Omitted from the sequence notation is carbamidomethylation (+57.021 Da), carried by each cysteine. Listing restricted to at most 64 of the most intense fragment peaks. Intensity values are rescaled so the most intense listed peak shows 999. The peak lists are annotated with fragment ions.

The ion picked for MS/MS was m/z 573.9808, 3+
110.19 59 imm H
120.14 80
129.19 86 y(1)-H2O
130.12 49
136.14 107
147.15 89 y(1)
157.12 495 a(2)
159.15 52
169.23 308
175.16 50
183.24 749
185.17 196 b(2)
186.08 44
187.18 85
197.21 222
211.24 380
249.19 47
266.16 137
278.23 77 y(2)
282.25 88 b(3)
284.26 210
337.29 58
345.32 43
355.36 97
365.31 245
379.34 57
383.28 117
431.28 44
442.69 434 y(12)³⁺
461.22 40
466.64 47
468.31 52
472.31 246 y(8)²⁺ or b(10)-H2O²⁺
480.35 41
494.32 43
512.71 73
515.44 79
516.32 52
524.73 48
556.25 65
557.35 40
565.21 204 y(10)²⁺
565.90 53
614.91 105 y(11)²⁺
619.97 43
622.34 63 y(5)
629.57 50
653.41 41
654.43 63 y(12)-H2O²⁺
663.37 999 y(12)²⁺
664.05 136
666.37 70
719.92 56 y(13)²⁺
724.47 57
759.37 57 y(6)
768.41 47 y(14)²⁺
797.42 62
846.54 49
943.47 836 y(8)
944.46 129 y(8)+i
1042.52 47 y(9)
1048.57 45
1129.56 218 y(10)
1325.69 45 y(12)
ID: ALPLPVSVPSHCALMK, near certain
PTMs: only the fixed ones
Calculated mass: 1718.9212 Da
Precursor error: -0.3 ppm
Share of listed intensity explained: 51%
Order taken from the database: A1-L2, P9-S10, C12-L14

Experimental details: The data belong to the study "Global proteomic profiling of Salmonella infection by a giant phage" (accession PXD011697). Material from Salmonella phage SPN3US was analysed. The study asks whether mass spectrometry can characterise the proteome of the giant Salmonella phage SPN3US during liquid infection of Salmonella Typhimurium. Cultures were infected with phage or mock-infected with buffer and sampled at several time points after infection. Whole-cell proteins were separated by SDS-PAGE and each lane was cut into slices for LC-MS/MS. Sample details: material: cells; medium: M9CA medium with glucose. Cleavage enzyme: trypsin. Data acquired on Orbitrap Fusion Lumos. Expect fragment mass errors of up to 0.5 m/z.